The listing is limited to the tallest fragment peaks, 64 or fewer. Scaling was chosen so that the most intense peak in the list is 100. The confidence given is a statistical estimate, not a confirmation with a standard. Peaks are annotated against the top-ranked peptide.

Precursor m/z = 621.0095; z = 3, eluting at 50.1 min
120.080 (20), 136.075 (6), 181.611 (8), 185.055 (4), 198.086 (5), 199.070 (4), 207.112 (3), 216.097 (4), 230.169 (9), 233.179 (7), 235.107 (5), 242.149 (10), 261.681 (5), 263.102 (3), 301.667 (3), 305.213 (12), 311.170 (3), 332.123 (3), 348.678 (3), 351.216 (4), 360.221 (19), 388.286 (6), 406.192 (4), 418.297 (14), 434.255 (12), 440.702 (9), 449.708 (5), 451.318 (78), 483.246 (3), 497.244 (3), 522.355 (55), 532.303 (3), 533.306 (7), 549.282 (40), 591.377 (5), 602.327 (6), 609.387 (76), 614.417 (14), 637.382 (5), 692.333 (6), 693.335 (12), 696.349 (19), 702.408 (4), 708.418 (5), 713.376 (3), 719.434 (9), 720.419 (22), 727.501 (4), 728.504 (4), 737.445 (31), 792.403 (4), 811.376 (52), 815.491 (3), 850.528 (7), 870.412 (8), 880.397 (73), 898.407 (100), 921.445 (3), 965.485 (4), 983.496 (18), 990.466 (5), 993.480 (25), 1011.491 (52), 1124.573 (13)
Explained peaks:
451.318 → y1+ +K[TMTpro]
522.355 → y2+ +A
261.681 → y2++
609.387 → y3+ +S
737.445 → y4+ +Q
850.528 → y5+ +L
434.255 → b1+ +[TMTpro]-E
549.282 → b2+ +D
696.349 → b3+ +F
811.376 → b4+ +D
898.407 → b5+ +S
1011.491 → b6+ +L
1124.573 → b7+ +L
591.377 → y3-H2O+
719.434 → y4-H2O+
720.419 → y4-NH3+
360.221 → y4-H2O++
880.397 → b5-H2O+
993.480 → b6-H2O+
870.412 → a5+
983.496 → a6+
198.086 → QS-H2O internal
216.097 → QS internal
235.107 → DF-CO internal
242.149 → LQ internal
263.102 → DF internal
120.080 → imm. F
305.213 → tag ion
Candidate sequences:
1) [TMTpro]-EDFDSLLQSAK[TMTpro] | 99%
Mods: a TMTpro tag on the N-terminus and a TMTpro tag on K11
Formula: C70[13C]14H135N15[15N]4O27
Calculated monoisotopic mass: 1860.0126 Da
Matched intensity: 80%
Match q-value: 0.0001
Protein match: Amino acid transporter heavy chain SLC3A2 (SLC3A2, P08195)
Residues: 288-298
Residues the ladder does not order: none

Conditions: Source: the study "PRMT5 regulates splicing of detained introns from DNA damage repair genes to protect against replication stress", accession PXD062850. Species sampled: Homo sapiens. Conditions of this sample: material: Merkel cell carcinoma cells. Digestion of the proteins employed trypsin. Peptides were fragmented with HCD and the spectra were recorded on Orbitrap Eclipse.